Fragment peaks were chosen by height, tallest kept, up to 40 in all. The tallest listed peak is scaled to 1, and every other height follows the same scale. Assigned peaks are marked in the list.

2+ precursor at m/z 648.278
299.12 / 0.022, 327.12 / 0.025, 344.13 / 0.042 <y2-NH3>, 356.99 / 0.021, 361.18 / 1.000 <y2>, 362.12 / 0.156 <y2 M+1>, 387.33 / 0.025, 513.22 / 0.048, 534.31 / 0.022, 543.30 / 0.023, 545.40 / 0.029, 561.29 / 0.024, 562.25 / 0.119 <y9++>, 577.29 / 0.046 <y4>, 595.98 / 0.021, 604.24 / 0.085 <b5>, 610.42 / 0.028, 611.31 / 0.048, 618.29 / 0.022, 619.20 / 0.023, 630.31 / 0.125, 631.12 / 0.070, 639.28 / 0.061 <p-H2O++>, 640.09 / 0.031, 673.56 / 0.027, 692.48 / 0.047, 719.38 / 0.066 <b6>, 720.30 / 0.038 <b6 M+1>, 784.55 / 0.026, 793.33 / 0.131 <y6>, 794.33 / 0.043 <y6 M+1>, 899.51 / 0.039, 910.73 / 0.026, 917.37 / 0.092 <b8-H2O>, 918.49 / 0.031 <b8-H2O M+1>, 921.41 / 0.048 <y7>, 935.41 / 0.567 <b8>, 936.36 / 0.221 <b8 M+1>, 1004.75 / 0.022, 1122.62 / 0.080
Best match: [Carbamidomethyl]-DSDKTDTDWR - high, 90%
Elemental formula: C52H78N16O23
Theoretical neutral mass: 1294.5426 Da
Explained intensity: 76%
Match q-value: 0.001
Taxon: Mus musculus
Order taken from the database: S2-D3, T7-D8, W9-R10

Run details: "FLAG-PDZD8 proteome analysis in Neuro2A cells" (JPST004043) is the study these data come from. Organism: Mus musculus. Sample details: strain: Neuro2A; material: anti-FLAG immunoprecipitate from whole cell extract; extract: anti-FLAG affinity purification, SDS-PAGE. Protease used: trypsin. The instrument used was LTQ Orbitrap. Fragments were measured at unit resolution, so match them within 0.5 m/z.